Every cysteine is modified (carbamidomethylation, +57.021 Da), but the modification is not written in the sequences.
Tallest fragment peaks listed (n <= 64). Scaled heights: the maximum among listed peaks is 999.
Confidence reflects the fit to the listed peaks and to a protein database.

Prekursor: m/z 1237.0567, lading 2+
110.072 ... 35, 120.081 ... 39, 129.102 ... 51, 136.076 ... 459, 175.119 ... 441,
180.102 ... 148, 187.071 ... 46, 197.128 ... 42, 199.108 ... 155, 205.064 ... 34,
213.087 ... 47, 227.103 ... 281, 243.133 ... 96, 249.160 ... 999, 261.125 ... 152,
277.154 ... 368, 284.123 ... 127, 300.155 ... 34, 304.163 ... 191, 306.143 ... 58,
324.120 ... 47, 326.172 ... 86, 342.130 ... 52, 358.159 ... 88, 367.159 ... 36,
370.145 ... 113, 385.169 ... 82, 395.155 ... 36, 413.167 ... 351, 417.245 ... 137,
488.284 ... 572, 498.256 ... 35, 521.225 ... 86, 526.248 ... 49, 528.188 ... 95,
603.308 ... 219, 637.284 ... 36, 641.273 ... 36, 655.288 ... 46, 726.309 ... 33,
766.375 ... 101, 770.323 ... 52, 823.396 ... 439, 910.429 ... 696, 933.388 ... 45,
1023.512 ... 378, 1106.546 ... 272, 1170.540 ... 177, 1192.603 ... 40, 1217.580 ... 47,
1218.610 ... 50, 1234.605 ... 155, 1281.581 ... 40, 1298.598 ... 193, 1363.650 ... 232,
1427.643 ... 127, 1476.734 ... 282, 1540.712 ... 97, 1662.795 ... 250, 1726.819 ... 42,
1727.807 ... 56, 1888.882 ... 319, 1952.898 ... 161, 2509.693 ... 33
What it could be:
#1 YIEDPEGELEQM(ox)LSGYDALER [very strong, 99%]
Modified residues: oxidation on M12
Formula: C106H161N25O41S
Monoisotopic mass: 2472.1003 Da
Error: -0.6 ppm
Cleavages seen: 16 of 20
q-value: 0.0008
Observed mass: 2472.099 Da
Fragment assignments:
mz,ion
249.160,a2
910.429,y8
488.284,y4
136.076,Y immonium
175.119,y1
823.396,y7
1023.512,y9
277.154,b2
413.167,internal PEGE
1476.734,y13-CH4SO
227.103,internal PE
1106.546,y10-CH4SO
1662.795,y15-CH4SO
1363.650,y12-CH4SO
603.308,y5
1298.598,y11
304.163,y2
1170.540,y10
1952.898,y17
1234.605,y11-CH4SO
199.108,internal PE-CO
261.125,internal M(ox)L
417.245,y3
1427.643,y12
284.123,internal PEG
766.375,y6
243.133,internal IE
358.159,internal IED
521.225,b4
342.130,internal EDP
526.248,internal PEGEL
324.120,internal EDP-H2O
213.087,internal DP
187.071,internal EG
933.388,b8
1726.819,y15
1281.581,y11-NH3
300.155,internal GEL

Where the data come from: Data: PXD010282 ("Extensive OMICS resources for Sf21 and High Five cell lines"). Species in the dataset: Spodoptera frugiperda and Trichoplusia ni. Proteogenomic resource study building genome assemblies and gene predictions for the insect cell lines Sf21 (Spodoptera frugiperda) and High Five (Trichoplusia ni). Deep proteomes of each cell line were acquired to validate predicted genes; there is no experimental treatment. Sample conditions: strain: Sf21; material: cells; extract: tryptic peptides, high pH reversed-phase prefractionated; method: MaxQuant Andromeda peak list, HCD FTMS. enzyme=trypsin. Processing: isotope clusters collapsed and converted to charge 1; other peaks left as measured.